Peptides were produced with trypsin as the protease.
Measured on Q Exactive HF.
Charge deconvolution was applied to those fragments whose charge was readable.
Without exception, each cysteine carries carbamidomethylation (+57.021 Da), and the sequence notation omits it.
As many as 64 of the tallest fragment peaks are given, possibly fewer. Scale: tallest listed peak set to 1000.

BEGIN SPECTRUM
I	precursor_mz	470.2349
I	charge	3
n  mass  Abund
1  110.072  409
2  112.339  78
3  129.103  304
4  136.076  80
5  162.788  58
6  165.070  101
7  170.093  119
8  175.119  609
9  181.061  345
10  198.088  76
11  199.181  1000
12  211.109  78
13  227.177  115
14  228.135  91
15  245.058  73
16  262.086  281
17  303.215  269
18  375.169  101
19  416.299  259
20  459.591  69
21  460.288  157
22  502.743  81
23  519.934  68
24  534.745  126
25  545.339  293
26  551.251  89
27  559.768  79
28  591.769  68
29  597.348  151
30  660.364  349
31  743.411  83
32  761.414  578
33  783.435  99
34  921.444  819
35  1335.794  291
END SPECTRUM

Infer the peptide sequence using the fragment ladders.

Precursor m/z 470.2349, charge 3+, neutral mass 1407.683 Da.

y series, read from the C-terminus, beginning at water plus a proton (19.018):
y1 175.119: +156.101 = R
y2 303.215: +128.096 = K
y3 416.299: +113.084 = L/I
y4 545.339: +129.040 = E
y5 660.364: +115.025 = D
y6 761.414: +101.050 = T
y7 921.444: +160.030 = C(+57.02)
Difference between MH+ and the last y ion: 487.25 = a gap that this step does not resolve

These steps get as far as <487.25>CTDELKR, leaving the gaps open. Mass does not tell L from I, so L stands for either.

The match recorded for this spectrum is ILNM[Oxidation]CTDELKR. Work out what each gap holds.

- ILNM[Oxidation]: calculated 487.246, observed 487.25
The peptide's calculated mass is 1407.685 Da.

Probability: 0.99
Peak identities: y1 175.12 | a2 199.18 | b2 227.18 | internal LN 228.14 | internal NM[Oxidation] 262.09 | y2 303.22 | internal LNM[Oxidation] 375.17 | y3 416.30 | y8-CH4SO++ 502.74 | y8++ 534.75 | y4 545.34 | y9-CH4SO++ 559.77 | y9++ 591.77 | y5 660.36 | y6-H2O 743.41 | y6 761.41 | y7 921.44